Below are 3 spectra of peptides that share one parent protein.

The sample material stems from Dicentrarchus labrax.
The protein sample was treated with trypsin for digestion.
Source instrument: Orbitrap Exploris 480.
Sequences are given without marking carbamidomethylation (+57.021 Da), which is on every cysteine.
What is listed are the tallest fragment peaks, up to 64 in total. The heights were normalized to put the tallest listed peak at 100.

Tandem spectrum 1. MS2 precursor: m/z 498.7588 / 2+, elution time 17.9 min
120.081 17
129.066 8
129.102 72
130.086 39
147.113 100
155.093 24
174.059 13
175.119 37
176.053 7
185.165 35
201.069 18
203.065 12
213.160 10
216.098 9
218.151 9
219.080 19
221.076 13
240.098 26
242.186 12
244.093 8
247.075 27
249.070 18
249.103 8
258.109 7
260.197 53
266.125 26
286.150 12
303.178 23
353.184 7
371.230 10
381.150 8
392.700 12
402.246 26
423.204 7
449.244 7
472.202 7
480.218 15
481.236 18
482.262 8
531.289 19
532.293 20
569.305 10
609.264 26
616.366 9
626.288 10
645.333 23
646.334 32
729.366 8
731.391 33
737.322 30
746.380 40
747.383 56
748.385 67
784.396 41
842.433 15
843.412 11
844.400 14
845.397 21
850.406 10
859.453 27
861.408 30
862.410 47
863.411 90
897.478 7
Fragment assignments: 129.102: y1-H2O | 130.086: y1-NH3 | 147.113: y1 | 242.186: y2-H2O | 260.197: y2 | 266.125: b2 | 371.230: y3-NH3 | 381.150: b3 | 472.202: internal QDVE | 480.218: b4 | 609.264: b5 | 616.366: y5 | 731.391: y6 | 737.322: b6 | 842.433: y7-NH3 | 850.406: b7 | 859.453: y7
Call: HQDVEQLK
Confidence: very high

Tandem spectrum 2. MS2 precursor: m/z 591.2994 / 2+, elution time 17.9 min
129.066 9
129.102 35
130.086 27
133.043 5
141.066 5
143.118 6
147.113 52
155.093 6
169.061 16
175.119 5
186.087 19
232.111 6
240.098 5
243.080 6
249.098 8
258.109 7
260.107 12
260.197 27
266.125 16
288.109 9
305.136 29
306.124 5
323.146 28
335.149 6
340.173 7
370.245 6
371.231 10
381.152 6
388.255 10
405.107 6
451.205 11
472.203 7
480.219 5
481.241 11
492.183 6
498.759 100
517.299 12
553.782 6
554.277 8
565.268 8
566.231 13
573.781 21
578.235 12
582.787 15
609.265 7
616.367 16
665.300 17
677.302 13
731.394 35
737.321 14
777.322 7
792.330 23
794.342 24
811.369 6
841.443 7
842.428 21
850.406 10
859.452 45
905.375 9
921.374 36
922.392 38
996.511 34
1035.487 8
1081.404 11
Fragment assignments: 129.102: y1-H2O | 130.086: y1-NH3 | 147.113: y1 | 169.061: b2-NH3 | 186.087: b2 | 240.098: internal EQ-H2O | 258.109: internal EQ | 260.197: y2 | 266.125: internal QH | 305.136: b3-H2O | 323.146: b3 | 370.245: y3-H2O | 371.231: y3-NH3 | 381.152: internal HQD | 388.255: y3 | 451.205: b4 | 472.203: internal QDVE | 480.219: internal HQDV | 498.759: y8++ | 517.299: y4 | 553.782: y9-H2O++ | 554.277: y9-NH3++ | 566.231: b5 | 582.787: parent-NH3++ | 616.367: y5 | 665.300: b6 | 731.394: y6 | 777.322: b7-NH3 | 794.342: b7 | 841.443: y7-H2O | 842.428: y7-NH3 | 859.452: y7 | 905.375: b8-NH3 | 996.511: y8 | 1035.487: b9
Call: GQHQDVEQLK
Confidence: very high

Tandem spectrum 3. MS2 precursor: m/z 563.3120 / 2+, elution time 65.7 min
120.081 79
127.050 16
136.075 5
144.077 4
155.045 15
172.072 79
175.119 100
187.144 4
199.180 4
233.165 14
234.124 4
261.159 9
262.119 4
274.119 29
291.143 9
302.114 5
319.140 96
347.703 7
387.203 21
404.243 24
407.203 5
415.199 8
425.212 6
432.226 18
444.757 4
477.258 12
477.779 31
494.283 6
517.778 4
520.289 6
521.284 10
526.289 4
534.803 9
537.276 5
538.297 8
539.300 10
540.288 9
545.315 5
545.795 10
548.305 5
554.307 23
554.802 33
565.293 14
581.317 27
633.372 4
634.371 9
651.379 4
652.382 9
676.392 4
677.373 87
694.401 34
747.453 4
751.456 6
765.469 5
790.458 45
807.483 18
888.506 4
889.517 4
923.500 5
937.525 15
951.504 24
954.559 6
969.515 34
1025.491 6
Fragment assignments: 120.081: F immonium | 136.075: Y immonium | 144.077: a2 | 155.045: b2-NH3 | 172.072: b2 | 175.119: y1 | 233.165: internal FL-CO | 234.124: internal NF-CO | 261.159: internal FL | 262.119: internal NF | 291.143: a3 | 302.114: b3-NH3 | 319.140: b3 | 347.703: y5++ | 404.243: y6++ | 407.203: internal SYR | 415.199: b4-NH3 | 432.226: b4 | 477.258: y3-NH3 | 477.779: y7++ | 494.283: y3 | 520.289: internal LSYR | 526.289: y8-NH3++ | 534.803: y8++ | 554.307: parent-H2O++ | 554.802: parent-NH3++ | 581.317: y4 | 676.392: y5-H2O | 677.373: y5-NH3 | 694.401: y5 | 790.458: y6-NH3 | 807.483: y6 | 937.525: y7-NH3 | 951.504: b8 | 954.559: y7
Call: GNFLLSYRR
Confidence: very high

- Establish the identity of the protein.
  Saxitoxin and tetrodotoxin-binding protein 1 (A0A8C4IPC3).

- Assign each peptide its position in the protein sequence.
  GNFLLSYRR (145-153), GQHQDVEQLK (155-164), HQDVEQLK (157-164).

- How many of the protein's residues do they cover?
  The coverage comes to 19 of 212 residues, or 9%.